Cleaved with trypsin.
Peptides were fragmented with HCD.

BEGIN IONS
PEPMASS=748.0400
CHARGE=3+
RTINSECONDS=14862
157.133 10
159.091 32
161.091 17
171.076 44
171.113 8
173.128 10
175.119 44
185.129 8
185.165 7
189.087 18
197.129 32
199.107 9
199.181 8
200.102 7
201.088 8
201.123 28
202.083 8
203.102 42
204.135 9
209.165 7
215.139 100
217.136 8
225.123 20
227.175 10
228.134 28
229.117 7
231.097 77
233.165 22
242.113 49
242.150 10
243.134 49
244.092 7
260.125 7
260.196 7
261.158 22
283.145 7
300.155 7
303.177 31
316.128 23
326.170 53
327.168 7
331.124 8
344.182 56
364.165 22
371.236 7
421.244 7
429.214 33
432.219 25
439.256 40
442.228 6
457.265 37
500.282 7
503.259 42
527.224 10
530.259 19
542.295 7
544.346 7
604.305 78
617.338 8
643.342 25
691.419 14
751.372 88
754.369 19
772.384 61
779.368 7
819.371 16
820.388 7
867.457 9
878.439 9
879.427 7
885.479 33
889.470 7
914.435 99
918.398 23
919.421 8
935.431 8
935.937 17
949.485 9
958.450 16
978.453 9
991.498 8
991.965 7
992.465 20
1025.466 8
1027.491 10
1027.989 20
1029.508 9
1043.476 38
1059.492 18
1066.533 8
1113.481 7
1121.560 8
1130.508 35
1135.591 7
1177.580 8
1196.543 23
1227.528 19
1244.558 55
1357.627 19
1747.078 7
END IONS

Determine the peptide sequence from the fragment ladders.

Precursor neutral mass is 2241.098 Da (m/z 748.0400, charge state 3+).

Beginning at water plus a proton (19.018), read the y ions from the C-terminus:
y1 175.119: +156.101 = R
y2 303.177: +128.058 = Q
y3 432.219: +129.042 = E
y4 503.259: +71.040 = A
y5 604.305: +101.046 = T
y6 751.372: +147.067 = F
y7 914.435: +163.063 = Y
y8 1043.476: +129.041 = E
y9 1130.508: +87.032 = S
y10 1244.558: +114.050 = N
y11 1357.627: +113.069 = L/I
The gap from the last y ion to the whole peptide (MH+) is 884.48, which corresponds to a gap of unknown composition

b-ion ladder, read starting at the N-terminus, from a single proton (1.007):
b2 243.134: +242.127 = maybe E + L/I, or K + N; order not shown
b3 344.182: +101.048 = T
b4 457.265: +113.083 = L/I
b5 643.342: +186.077 = W
b6 772.384: +129.042 = E
b7 885.479: +113.095 = L/I

Result: [242.127 Da]TLWELLNSEYFTAEQR, incomplete where a mass is shown. Any L could be I.

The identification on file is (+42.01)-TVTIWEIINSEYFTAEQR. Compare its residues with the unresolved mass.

242.127 Da is (+42.01)-TV, whose residues add up to 242.127.
Calculated mass 2241.095 Da; observed 2241.098 Da.

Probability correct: 99%
Ions assigned:
- y1, 175.12
- y2, 303.18
- y3, 432.22
- y4, 503.26
- y5, 604.31
- y6, 751.37
- y7, 914.44
- y8, 1043.48
- y9, 1130.51
- y10, 1244.56
- y11, 1357.63
- b2, 243.13
- b3, 344.18
- b4, 457.27
- b5, 643.34
- b6, 772.38
- b7, 885.48
- y8-H2O, 1025.47
- y9-NH3, 1113.48
- y10-NH3, 1227.53
- y16-H2O²⁺, 991.50
- y16-NH3²⁺, 991.97
- b2-H2O, 225.12
- b3-H2O, 326.17
- b4-H2O, 439.26
- b6-H2O, 754.37
- b7-H2O, 867.46
- a2, 215.14
- prec²⁺, 1121.56
- internal-VT-CO, 173.13
- internal-II-CO, 199.18
- internal-AE, 201.09
- internal-VT, 201.12
- internal-NS, 202.08
- internal-II, 227.18
- internal-IN, 228.13
- internal-WE, 316.13
- internal-NSE, 331.12
- internal-IWE, 429.21
- internal-VTIW, 500.28
- internal-TIWE, 530.26
- internal-IWEI, 542.30
- imm W, 159.09